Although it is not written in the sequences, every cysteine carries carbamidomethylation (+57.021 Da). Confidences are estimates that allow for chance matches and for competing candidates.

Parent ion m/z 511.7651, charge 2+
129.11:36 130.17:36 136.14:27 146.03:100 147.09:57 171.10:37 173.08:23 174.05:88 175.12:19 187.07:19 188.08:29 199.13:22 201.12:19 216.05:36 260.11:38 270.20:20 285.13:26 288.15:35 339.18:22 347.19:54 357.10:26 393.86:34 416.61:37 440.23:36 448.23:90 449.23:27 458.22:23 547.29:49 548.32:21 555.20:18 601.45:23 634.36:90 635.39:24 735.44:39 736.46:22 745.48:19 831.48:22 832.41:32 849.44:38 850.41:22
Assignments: 147.09 [y1]; 347.19 [y3]; 448.23 [y4]; 547.29 [y5]; 634.36 [y6]; 735.44 [y7]; 849.44 [y8]; 174.05 [b1]; 288.15 [b2]; 129.11 [y1-H2O]; 831.48 [y8-H2O]; 270.20 [b2-H2O]; 458.22 [b4-H2O]; 146.03 [a1]; 260.11 [a2 or y2]; 449.23 [y4 13C]; 548.32 [y5 13C]; 635.39 [y6 13C]; 736.46 [y7 13C]; 850.41 [y8 13C]
Proposed sequence: [+42.0106]-MNTSVTSIK
Estimated confidence: near certain, 99%
Theoretical neutral mass: 1021.5114 Da | Mass error: +4.2 ppm | Share of listed intensity explained: 62% | Cleavages seen: 7 of 8 | Measured neutral mass: 1021.516 Da | Stretches of unproven order: S7-I8

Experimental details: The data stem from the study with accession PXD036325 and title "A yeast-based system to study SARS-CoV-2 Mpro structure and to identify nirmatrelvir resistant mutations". Species listed for the study: Saccharomyces cerevisiae and Caenorhabditis elegans. Conditions of this sample: strain: BY4741 pdr5 deletion; material: whole-cell lysate; medium: SC-Ura with 2% galactose; time: 6 h galactose induction. Instrument: Orbitrap Fusion Lumos. Fragment m/z values are accurate only to about 0.5.